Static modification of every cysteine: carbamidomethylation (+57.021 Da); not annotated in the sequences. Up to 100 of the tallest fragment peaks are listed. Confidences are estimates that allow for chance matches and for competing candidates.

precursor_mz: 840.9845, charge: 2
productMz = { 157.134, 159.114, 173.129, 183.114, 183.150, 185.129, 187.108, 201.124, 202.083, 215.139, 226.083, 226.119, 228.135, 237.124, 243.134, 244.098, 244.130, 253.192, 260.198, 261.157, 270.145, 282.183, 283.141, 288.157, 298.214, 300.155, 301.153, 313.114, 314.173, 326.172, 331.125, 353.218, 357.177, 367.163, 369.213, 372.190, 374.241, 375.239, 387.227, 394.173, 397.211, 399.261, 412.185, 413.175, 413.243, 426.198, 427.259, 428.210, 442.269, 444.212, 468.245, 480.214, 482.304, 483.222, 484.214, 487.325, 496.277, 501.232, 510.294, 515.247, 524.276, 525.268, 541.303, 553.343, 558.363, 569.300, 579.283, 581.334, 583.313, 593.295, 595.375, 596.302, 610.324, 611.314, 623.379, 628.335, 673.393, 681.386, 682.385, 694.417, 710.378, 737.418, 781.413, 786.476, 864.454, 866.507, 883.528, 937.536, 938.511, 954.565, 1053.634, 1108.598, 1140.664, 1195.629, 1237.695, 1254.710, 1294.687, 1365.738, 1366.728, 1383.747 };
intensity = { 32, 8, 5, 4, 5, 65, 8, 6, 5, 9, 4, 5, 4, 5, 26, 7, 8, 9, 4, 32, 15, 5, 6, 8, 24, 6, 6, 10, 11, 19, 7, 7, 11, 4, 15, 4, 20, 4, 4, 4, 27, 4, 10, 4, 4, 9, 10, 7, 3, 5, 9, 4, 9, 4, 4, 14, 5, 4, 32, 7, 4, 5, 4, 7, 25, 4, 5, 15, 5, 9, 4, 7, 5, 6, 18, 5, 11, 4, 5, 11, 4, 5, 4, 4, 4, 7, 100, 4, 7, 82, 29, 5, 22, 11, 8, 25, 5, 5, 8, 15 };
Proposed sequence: LAIENSVAPLDALINK [99%]
Mods: none; Chemical formula: C75H129N19O24; Calculated mass: 1679.9458 Da; Explained intensity: 72%; Bonds covered: 13 of 15; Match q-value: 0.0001; Observed mass: 1679.954 Da
What each peak is:
ion	m/z
a2	157.134
internal SV-CO	159.114
b2	185.129
internal SV	187.108
internal NS	202.083
internal IE-CO	215.139
internal IN	228.135
internal IE	243.134
y2-NH3	244.130
y2	261.157
internal APL	282.183
internal NSV-H2O	283.141
b3	298.214
internal LDA	300.155
internal NSV	301.153
internal ENS-H2O	313.114
internal AIE	314.173
internal PLD	326.172
internal ENS	331.125
internal IEN	357.177
internal NSVA	372.190
y3	374.241
internal APLD	397.211
a4	399.261
internal LDAL	413.243
b4	427.259
y8++	442.269
internal IENS	444.212
y4	487.325
internal PLDAL	510.294
b5-NH3	524.276
b5	541.303
y5	558.363
b6-H2O	610.324
internal PLDALI	623.379
b6	628.335
y6	673.393
b7-NH3	710.378
b8-NH3	781.413
y7	786.476
y8-NH3	866.507
y8	883.528
y9-NH3	937.536
y9	954.565
y10	1053.634
y11	1140.664
y12	1254.710
y13-H2O	1365.738
y13-NH3	1366.728
y13	1383.747

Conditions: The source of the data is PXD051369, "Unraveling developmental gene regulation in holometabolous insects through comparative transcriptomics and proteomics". Source species: Bombyx mori. Experimental condition: material: whole animal; time: pupa, day 3 post-pupation; stage: pupa. Proteins were digested with trypsin. For these measurements the instrument was Orbitrap Exploris 480 and fragmentation was done by HCD.